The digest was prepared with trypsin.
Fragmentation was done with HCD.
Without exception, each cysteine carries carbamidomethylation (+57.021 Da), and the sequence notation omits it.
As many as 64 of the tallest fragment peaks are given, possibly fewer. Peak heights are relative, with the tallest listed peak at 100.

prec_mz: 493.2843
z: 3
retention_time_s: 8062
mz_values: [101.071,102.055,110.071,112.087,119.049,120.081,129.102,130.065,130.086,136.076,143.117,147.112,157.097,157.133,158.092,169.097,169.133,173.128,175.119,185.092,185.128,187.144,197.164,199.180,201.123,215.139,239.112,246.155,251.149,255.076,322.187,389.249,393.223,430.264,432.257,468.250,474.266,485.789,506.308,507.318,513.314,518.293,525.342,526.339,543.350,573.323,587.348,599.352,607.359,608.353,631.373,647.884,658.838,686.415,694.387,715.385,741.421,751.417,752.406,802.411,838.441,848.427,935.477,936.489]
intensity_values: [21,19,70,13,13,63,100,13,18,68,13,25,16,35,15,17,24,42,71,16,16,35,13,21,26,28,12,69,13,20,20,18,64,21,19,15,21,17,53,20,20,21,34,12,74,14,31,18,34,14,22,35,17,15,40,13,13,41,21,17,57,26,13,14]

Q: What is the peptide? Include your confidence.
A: KTVTIPSGSTLAFR 99%

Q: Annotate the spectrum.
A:
112.087 → immonium R-NH3
120.081 → immonium F
158.092 → y1-NH3
175.119 → y1
322.187 → y2
393.223 → y3
430.264 → b4
468.250 → y9 2+
506.308 → y4
525.342 → b5-H2O
543.350 → b5
607.359 → y5
694.387 → y6
838.441 → y8